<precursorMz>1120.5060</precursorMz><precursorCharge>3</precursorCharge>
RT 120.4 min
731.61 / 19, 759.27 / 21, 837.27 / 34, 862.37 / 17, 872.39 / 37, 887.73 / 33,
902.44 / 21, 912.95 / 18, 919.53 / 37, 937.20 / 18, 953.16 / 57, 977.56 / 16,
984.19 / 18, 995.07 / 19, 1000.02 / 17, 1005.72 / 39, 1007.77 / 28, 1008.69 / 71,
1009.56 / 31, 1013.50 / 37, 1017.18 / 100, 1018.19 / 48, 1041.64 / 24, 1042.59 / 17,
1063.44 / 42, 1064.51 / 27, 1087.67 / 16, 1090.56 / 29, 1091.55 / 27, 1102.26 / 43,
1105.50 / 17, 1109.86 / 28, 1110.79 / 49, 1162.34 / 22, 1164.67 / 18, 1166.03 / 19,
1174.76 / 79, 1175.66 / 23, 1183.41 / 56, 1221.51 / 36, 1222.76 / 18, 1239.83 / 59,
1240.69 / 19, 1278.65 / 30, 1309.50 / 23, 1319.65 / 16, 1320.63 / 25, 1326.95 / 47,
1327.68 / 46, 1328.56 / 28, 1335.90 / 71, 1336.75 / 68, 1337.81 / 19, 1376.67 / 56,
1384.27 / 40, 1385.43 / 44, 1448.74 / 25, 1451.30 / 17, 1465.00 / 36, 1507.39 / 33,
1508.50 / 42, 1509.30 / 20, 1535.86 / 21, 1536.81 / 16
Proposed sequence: ESESC[+57.0215]DC[+71.0371]LQGFQMTHSLGGGTGSGMGTLLISK - probable, 85% / something else - outside chance, 15%
Modified residues: carbamidomethylation on C5 and propionamide on C7
Molecular formula: C137H223N39O51S4
Theoretical neutral mass: 3358.4938 Da
Mass error: +0.7 ppm
Intensity explained: 53%
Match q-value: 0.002
Protein match: Tubulin beta chain (CGI_10010163, K1PN21)
Residues: 123-154
Residues the ladder does not order: E1-E3, S4-C5, Q9-G10, G22-S23, G26-L29, I30-K32
Peaks accounted for: {"731.61": "y7", "862.37": "y8", "919.53": "y9", "1063.44": "y11", "1164.67": "y12", "1221.51": "y13", "1278.65": "y14", "1335.90": "y15", "1448.74": "y16", "1535.86": "y17", "837.27": "y18²⁺", "887.73": "y19²⁺", "953.16": "y20²⁺", "1017.18": "y21²⁺", "1090.56": "y22²⁺", "1183.41": "y24²⁺", "1239.83": "y25²⁺", "1326.95": "y26²⁺", "1384.27": "y27²⁺", "1005.72": "y29³⁺", "1327.68": "b11", "912.95": "b15²⁺", "1041.64": "b18²⁺", "1507.39": "b29²⁺", "902.44": "y9-NH3", "1162.34": "b10-H2O", "1309.50": "b11-H2O", "1064.51": "y11 13C", "1328.56": "b11 13C", "1336.75": "y15 13C", "1536.81": "y17 13C"}

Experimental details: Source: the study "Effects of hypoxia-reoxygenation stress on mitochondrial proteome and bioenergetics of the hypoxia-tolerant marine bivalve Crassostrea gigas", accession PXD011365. Sample: Magallana gigas. Experimental condition: material: gill mitochondria; extract: phosphoprotein-enriched mitochondrial proteins. The peptides result from digestion with trypsin. Method used for fragmentation: CID. Fragment tolerance: 0.5 m/z.